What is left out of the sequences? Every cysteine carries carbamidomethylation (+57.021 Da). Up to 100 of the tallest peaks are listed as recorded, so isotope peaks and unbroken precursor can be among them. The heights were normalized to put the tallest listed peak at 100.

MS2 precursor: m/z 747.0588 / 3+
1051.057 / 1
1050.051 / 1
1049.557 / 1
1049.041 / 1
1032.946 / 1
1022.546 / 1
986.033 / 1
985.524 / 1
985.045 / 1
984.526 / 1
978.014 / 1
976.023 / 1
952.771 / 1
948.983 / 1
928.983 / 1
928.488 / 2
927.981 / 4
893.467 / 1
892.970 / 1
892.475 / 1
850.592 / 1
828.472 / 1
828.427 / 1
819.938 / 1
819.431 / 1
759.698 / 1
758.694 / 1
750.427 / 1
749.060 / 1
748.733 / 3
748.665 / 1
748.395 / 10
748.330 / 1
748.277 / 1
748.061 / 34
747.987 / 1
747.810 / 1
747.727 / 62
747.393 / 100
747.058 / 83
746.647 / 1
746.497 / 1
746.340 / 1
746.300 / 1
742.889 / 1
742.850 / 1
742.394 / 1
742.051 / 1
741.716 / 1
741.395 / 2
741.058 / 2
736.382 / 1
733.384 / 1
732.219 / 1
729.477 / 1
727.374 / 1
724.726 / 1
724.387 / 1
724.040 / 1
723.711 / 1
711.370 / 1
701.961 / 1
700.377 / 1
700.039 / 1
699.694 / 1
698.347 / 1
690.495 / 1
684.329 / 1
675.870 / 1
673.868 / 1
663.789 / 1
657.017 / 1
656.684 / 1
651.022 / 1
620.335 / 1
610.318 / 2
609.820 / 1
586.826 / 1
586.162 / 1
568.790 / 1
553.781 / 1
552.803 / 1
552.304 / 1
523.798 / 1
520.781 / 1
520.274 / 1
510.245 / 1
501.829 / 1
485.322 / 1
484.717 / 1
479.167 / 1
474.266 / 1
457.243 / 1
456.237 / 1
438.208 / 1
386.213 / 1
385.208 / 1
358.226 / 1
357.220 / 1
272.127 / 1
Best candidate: AAEIAQTAHKN(deam)GTTLKEEAVR 99%
Calculated mass: 2238.1604 Da; Mass error: -2.6 ppm; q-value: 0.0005; Measured neutral mass: 2238.155 Da; Residues the ladder does not order: T7-H9, L15-E17, E18-R21
Fragment matches: b3 at 272.127; b4 at 385.208; int(QTAH) at 438.208; b5 at 456.237; y4 at 474.266; y9(2+) at 523.798; y10(2+) at 552.304; y10(2+) M+1 at 552.803; b11(2+) at 568.790; y11(2+) at 609.820; y18(3+) at 656.684; y12(2+) at 673.868; b14(2+) at 698.347; y13-H2O(2+) at 733.384; precursor-H2O(3+) at 741.058; precursor-H2O(3+) M+1 at 741.395; precursor(3+) at 747.058; precursor(3+) M+1 at 747.393; precursor(3+) M+2 at 747.727; precursor(3+) M+3 at 748.061; y15-H2O(2+) at 819.431; y15-H2O(2+) M+1 at 819.938; y15(2+) at 828.427; y16(2+) at 892.475; y16(2+) M+1 at 892.970; y16(2+) M+2 at 893.467; y17(2+) at 927.981; y17(2+) M+1 at 928.488; y17(2+) M+2 at 928.983; y18-NH3(2+) at 976.023; y18(2+) at 984.526; y19(2+) at 1049.041

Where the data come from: Taxonomy: Flavobacterium sp. F52. Sample conditions: strain: DSM2064 (UW101); material: whole cells; medium: minimal A medium with xyloglucan. The digesting enzyme was trypsin. Data were collected on Orbitrap Fusion.